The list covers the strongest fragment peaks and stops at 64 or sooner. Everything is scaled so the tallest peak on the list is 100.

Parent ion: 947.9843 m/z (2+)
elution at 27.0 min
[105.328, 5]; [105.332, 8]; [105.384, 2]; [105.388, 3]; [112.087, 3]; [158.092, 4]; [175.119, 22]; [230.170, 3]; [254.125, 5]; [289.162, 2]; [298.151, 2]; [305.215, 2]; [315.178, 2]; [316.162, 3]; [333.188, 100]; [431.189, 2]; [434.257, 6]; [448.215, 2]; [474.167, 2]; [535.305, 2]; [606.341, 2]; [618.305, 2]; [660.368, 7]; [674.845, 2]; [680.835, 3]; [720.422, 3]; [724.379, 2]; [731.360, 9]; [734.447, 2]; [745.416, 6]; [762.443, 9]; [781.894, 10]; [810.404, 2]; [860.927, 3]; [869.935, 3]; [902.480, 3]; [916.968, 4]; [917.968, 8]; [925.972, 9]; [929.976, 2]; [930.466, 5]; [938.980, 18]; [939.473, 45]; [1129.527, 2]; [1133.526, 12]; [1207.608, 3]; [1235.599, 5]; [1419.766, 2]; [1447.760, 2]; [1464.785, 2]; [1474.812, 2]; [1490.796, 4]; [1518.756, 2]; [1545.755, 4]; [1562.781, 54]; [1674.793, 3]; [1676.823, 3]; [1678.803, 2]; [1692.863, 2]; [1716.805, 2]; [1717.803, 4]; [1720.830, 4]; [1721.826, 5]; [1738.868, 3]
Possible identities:
  [TMTpro]-ETARPSC[Carbamidomethyl]EIVDGTR (confidence 99%)
Elemental formula: C71[13C]7H132N22[15N]2O28S; Calculated monoisotopic mass: 1893.9539 Da; Mass error: +0.1 ppm; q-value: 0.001; Protein: Golgi-specific brefeldin A-resistance guanine nucleotide exchange factor 1 (GBF1, Q92538); Protein's organism: Homo sapiens; Measured neutral mass: 1893.954 Da; Residues whose order the peaks leave open: P5-E8
Annotated peaks:
m/z 112.087: R-NH3 immonium
m/z 158.092: y1-NH3
m/z 175.119: y1
m/z 305.215: intact tag
m/z 315.178: y3-H2O
m/z 316.162: y3-NH3
m/z 333.188: y3
m/z 431.189: y4-NH3
m/z 434.257: b1
m/z 448.215: y4
m/z 474.167: internal PSC[Carbamidomethyl]E
m/z 535.305: b2
m/z 606.341: b3
m/z 618.305: b8++
m/z 660.368: y6
m/z 674.845: b9++
m/z 680.835: y12++
m/z 724.379: b10++
m/z 731.360: y13++
m/z 734.447: a4
m/z 745.416: b4-NH3
m/z 762.443: b4
m/z 781.894: b11++
m/z 810.404: b12++
m/z 860.927: b13++
m/z 938.980: precursor-H2O++
m/z 939.473: precursor-NH3++
m/z 1133.526: y10
m/z 1207.608: a8
m/z 1235.599: b8
m/z 1419.766: a10
m/z 1447.760: b10
m/z 1545.755: b11-NH3
m/z 1562.781: b11

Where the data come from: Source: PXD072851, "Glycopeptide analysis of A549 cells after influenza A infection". Host proteins cross-linked to influenza A haemagglutinin were knocked down by siRNA in A549 cells, and the effect on the host proteome and on haemagglutinin glycosylation after infection was measured. Full proteome and glycopeptide-enriched samples were TMT-labelled, pooled and pre-fractionated before LC-MS/MS; these runs are full-proteome fractions of one TMT set. Recorded for this sample: organism: Homo sapiens; influenza A virus; strain: A549; material: cells; fraction: F14. Proteins were proteolysed with trypsin. How were the ions fragmented? By HCD.